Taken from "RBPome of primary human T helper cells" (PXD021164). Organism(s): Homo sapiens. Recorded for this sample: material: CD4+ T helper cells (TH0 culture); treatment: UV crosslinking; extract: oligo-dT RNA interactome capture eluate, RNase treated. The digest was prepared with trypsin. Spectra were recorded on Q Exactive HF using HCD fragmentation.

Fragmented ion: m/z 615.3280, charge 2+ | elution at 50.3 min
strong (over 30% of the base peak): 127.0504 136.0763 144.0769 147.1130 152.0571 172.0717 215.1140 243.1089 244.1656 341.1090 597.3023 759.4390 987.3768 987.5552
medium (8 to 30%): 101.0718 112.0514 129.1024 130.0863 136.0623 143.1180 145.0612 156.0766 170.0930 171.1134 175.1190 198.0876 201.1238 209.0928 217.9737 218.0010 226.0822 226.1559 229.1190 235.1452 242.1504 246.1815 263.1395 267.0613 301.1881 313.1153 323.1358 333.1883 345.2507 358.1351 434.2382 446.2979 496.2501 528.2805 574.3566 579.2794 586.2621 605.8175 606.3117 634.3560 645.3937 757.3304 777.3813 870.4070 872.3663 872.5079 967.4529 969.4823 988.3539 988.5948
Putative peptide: [Carbamidomethyl]-NADLNAQTVVK 65%
Observed mass: 1228.641 Da
Fragment ions: a2 at 215.1140, b1 at 172.0717, b2 at 243.1089, a1 at 144.0769, y7 at 759.4390, y9 at 987.5552, y1 at 147.1130, b3-NH3 at 341.1090, y1-H2O at 129.1024, b3 at 358.1351, y6 at 645.3937, y2 at 246.1815, y4 at 446.2979, b2-NH3 at 226.0822, y1-NH3 at 130.0863, imm Q at 101.0718, y3 at 345.2507, internal DL at 229.1190, y5 at 574.3566, internal TV at 201.1238, b9-NH3 at 967.4529